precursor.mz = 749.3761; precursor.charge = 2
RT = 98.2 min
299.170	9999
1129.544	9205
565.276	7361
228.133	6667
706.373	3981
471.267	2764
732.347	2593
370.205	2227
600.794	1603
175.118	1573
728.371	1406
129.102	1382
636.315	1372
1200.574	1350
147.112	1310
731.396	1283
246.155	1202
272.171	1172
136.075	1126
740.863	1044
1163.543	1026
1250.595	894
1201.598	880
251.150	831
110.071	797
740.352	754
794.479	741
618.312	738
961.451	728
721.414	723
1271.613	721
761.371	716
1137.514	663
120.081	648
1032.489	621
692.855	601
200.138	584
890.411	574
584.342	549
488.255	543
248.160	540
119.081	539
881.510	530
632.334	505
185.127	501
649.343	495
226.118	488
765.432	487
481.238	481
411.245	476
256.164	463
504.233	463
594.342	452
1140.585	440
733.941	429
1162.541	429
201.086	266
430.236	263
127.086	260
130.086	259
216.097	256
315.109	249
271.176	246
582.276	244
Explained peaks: 175.118: y1 +R, 246.155: y2 +A, 504.233: y4 +EE, 632.334: y5 +K, 761.371: y6 +E, 890.411: y7 +E, 961.451: y8 +A, 481.238: y8++, 1032.489: y9 +A, 1129.544: y10 +P, 565.276: y10++, 1200.574: y11 +A, 600.794: y11++, 1271.613: y12 +A, 636.315: y12++, 692.855: y13++ +L, 740.863: precursor-NH3++, 256.164: LAA internal
Best match: [Acetyl]-ALAAPAAEEKEEAR - 99%
Modifications: acetylation on the N-terminus; Cleavages seen: 12 of 13; Source protein: Large neutral amino acids transporter small subunit 1 (SLC7A5, Q01650); Location: 10-23; Measured neutral mass: 1496.738 Da

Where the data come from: Sample species: Homo sapiens. The sample: material: glioblastoma cell line cells. Ion dissociation was performed by HCD.